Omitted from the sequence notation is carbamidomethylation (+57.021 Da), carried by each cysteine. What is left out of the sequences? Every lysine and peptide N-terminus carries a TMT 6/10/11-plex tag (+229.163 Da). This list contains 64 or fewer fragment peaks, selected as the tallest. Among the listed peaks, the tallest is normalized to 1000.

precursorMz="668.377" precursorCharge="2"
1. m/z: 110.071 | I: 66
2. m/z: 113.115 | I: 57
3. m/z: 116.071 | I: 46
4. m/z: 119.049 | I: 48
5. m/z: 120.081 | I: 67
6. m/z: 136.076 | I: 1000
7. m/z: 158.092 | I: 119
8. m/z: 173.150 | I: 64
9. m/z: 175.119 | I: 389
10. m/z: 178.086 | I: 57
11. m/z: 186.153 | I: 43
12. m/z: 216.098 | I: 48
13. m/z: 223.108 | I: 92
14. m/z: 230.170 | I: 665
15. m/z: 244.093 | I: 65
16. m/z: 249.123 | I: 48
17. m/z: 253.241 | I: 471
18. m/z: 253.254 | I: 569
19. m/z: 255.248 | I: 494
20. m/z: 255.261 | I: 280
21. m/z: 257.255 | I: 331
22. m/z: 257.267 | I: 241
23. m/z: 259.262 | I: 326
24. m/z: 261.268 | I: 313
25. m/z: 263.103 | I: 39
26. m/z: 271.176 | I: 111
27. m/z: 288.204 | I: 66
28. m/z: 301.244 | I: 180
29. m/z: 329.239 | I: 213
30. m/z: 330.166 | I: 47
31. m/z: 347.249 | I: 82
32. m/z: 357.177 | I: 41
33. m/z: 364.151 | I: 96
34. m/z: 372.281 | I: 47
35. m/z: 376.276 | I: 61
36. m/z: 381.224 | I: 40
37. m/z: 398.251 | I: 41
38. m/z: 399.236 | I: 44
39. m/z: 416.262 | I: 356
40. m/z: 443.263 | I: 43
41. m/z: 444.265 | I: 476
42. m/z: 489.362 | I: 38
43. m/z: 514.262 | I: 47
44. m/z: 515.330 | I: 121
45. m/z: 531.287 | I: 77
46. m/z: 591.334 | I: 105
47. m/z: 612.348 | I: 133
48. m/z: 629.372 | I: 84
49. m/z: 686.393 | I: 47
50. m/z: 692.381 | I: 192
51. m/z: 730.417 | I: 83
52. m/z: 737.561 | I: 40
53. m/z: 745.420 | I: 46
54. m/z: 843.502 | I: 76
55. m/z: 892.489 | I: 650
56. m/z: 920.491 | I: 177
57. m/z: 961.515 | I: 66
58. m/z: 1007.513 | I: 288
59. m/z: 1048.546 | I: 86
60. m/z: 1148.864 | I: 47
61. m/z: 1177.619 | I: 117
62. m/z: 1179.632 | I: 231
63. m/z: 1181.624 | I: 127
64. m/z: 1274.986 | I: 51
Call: VN(+0.98)FTIDQIR
Estimated confidence: 0.99
Chemical formula: C57[13C]4H99N14[15N]O18
Monoisotopic mass: 1334.7397 Da
Bond coverage: 8 of 8
Taxon: Mytilus galloprovincialis
Order taken from the database: none
Assigned peaks: 120.081 [F immonium], 158.092 [y1-NH3], 175.119 [y1], 230.170 [whole tag], 271.176 [y2-NH3], 288.204 [y2], 301.244 [a1], 329.239 [b1], 330.166 [internal TID], 357.177 [internal IDQ], 364.151 [internal N(+0.98)FT], 398.251 [y3-H2O], 399.236 [y3-NH3], 416.262 [y3], 444.265 [b2], 514.262 [y4-NH3], 531.287 [y4], 591.334 [b3], 692.381 [b4], 745.420 [y6], 892.489 [y7], 920.491 [b6], 1007.513 [y8], 1048.546 [b7]

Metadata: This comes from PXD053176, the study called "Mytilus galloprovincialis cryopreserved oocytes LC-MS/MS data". The sample comes from Mytilus galloprovincialis. Experimental condition: material: oocytes; multiplexed conditions: seawater control, DMSO 1.5 M, ethylene glycol 1.5 M, each cryoprotectant with flash freezing or monitored slow freezing; fraction: 4. The protease used was trypsin. The data come from LTQ Orbitrap Elite.